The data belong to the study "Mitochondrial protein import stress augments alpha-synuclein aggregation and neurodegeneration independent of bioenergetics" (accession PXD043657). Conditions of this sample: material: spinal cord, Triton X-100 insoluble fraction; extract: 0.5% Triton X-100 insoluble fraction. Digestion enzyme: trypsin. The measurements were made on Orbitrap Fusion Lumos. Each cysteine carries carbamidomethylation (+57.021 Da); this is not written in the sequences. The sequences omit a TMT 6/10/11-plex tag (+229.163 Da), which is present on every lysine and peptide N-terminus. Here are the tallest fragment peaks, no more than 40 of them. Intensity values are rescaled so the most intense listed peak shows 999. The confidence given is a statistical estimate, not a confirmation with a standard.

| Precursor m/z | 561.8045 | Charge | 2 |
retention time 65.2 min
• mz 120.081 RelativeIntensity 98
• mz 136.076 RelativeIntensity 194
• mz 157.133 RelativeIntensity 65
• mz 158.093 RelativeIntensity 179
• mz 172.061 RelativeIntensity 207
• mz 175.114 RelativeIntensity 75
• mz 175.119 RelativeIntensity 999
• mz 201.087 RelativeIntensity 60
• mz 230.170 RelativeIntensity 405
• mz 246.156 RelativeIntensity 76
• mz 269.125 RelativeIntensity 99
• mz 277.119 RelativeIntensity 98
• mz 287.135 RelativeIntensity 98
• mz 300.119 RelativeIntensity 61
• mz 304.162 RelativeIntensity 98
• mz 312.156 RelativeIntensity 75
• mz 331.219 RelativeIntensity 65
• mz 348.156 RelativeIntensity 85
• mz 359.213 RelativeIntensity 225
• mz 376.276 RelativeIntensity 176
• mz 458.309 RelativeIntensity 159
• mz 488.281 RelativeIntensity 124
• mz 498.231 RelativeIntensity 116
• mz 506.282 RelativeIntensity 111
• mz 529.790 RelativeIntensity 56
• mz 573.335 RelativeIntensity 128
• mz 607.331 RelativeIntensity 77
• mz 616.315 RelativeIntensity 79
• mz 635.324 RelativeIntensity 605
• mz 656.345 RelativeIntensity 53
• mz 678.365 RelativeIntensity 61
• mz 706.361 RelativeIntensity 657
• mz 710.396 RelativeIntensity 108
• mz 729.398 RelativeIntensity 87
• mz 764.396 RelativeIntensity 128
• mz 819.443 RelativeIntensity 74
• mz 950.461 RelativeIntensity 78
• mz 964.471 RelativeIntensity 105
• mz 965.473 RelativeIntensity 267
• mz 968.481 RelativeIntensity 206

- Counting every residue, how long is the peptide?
  Its length is 7 residues.

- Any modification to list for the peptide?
  No, none to report.

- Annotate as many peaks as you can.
  y1 +R	175.12
y2 +E	304.16
y4 +AI	488.28
y6 +FE	764.40
b1 +E	359.21
b2 +F	506.28
b3 +E	635.32
b4 +A	706.36
b5 +I	819.44
y1-NH3	158.09
y2-NH3	287.14
a1	331.22
a3	607.33
a4	678.37
internal EA	201.09
internal FE	277.12
internal FEA	348.16
F immonium	120.08
whole tag	230.17

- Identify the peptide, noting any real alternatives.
    EFEAIER: 99%

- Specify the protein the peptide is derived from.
  Cleavage and polyadenylation specificity factor subunit 1 (Cpsf1, Q9EPU4), residues 1054 to 1060.

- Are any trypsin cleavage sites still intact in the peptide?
  No site was missed.

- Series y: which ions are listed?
  y1, y2, y4 and y6.